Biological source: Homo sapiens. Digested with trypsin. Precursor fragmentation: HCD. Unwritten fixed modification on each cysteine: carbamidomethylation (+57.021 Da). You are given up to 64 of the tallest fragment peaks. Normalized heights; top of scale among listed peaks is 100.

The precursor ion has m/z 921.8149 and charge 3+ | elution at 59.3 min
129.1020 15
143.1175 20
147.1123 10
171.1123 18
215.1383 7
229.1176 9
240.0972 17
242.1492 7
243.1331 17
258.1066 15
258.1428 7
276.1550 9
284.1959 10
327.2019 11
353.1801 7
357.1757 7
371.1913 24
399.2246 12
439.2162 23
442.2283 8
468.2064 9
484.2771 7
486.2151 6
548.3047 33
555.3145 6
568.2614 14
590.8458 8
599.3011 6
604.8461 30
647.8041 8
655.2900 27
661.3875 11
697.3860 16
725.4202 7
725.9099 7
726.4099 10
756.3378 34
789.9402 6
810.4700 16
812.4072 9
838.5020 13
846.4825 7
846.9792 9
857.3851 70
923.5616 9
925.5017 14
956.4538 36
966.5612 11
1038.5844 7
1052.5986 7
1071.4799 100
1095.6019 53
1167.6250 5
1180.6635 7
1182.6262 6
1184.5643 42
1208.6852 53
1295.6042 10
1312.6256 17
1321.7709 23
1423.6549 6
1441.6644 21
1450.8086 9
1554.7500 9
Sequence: AQIEKRIQEIIEQLDVTTSEYEK
Certainty: 0.98
Modifications: none
Monoisotopic mass: 2762.4338 Da
Matched intensity: 57%
Backbone bonds with an ion: 14 of 22
Source protein: 60 kDa heat shock protein, mitochondrial (HSPD1, P10809)
Taxon: Homo sapiens
Measured neutral mass: 2762.423 Da
Fragment annotation:
129.1020 15 y1-H2O
143.1175 20 none
147.1123 10 y1
171.1123 18 none
215.1383 7 int. IE-CO
229.1176 9 int. LD
240.0972 17 int. QE-H2O
242.1492 7 int. QI
243.1331 17 int. IE
258.1066 15 int. QE
258.1428 7 y2-H2O
276.1550 9 y2
284.1959 10 none
327.2019 11 none
353.1801 7 int. QIE-H2O
357.1757 7 int. QLD
371.1913 24 int. QIE
399.2246 12 none
439.2162 23 y3
442.2283 8 b4
468.2064 9 none
484.2771 7 int. IQEI
486.2151 6 int. EQLD
548.3047 33 none
555.3145 6 none
568.2614 14 y4
590.8458 8 none
599.3011 6 none
604.8461 30 none
647.8041 8 y11-H2O^2+
655.2900 27 y5
661.3875 11 none
697.3860 16 none
725.4202 7 none
725.9099 7 none
726.4099 10 b12^2+
756.3378 34 y6
789.9402 6 none
810.4700 16 none
812.4072 9 none
838.5020 13 none
846.4825 7 none
846.9792 9 b14^2+
857.3851 70 y7
923.5616 9 none
925.5017 14 none
956.4538 36 y8
966.5612 11 none
1038.5844 7 none
1052.5986 7 none
1071.4799 100 y9
1095.6019 53 none
1167.6250 5 none
1180.6635 7 none
1182.6262 6 none
1184.5643 42 y10
1208.6852 53 none
1295.6042 10 y11-NH3
1312.6256 17 y11
1321.7709 23 none
1423.6549 6 y12-H2O
1441.6644 21 y12
1450.8086 9 none
1554.7500 9 y13